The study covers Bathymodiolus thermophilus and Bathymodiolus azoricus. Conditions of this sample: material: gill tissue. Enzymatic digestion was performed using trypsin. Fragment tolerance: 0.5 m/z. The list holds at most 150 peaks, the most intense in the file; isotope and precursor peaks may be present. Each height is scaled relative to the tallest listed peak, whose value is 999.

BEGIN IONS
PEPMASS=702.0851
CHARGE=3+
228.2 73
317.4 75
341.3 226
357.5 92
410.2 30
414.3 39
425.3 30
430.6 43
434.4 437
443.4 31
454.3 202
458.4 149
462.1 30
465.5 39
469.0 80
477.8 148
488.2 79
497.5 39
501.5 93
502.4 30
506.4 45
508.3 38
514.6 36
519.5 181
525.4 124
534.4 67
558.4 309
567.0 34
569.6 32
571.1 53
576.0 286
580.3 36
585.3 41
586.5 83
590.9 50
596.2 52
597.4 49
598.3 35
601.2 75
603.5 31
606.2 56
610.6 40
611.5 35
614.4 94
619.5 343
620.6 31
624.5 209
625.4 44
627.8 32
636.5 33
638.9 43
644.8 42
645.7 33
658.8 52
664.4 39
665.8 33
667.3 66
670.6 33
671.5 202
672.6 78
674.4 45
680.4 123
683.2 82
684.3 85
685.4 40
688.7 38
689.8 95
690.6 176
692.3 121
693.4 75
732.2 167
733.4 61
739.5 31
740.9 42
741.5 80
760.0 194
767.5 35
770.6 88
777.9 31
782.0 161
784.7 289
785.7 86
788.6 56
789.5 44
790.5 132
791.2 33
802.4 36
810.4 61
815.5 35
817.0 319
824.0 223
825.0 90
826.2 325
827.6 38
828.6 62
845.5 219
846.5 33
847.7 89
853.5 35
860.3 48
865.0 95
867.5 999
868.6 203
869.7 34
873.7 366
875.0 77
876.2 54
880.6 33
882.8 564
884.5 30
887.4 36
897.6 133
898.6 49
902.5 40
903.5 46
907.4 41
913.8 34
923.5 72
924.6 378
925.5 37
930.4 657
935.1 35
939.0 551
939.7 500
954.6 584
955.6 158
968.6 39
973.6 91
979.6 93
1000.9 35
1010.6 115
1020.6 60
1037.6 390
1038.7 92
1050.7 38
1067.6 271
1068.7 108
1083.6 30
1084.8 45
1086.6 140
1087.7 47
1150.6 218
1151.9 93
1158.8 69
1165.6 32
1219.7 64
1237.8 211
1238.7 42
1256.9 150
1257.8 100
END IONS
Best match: NILLAVDNAILSPALQTPIK
Conf.: almost certain
Lower-ranked matches: nothing close
Modifications: none | Elemental formula: C96H166N24O28 | Monoisotopic mass: 2103.2303 Da | Precursor mass error: +1.5 ppm | Share of listed intensity explained: 51% | Backbone bonds with an ion: 15 of 19 | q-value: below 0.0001 | Measured neutral mass: 2103.233 Da
Fragment annotation: 867.5 y8, 954.6 y9, 882.8 y17(2+), 939.0 y18(2+), 434.4 y8(2+), 1037.6 b10, 924.6 b9, 873.7 y17-18(2+), 619.5 b12(2+), 826.2 y16(2+), 576.0 b11(2+), 1067.6 y10, 341.3 b3, 824.0 b16(2+), 1150.6 b11, 1237.8 b12, 624.5 b6, 868.6 y8 iso1, 454.3 b4, 760.0 b15(2+), 519.5 b10(2+), 955.6 y9 iso1, 458.4 y4, 477.8 y9(2+), 790.5 y15(2+), 525.4 b5, 1068.7 y10 iso1, 979.6 b19(2+), 1038.7 b10 iso1, 770.6 y7, 586.5 y5, 228.2 b2, 590.9 y11(2+), 625.4 b6 iso1, 1238.7 b12 iso1, 508.3 b5-17, 925.5 b9 iso1, 853.5 b8, 739.5 b7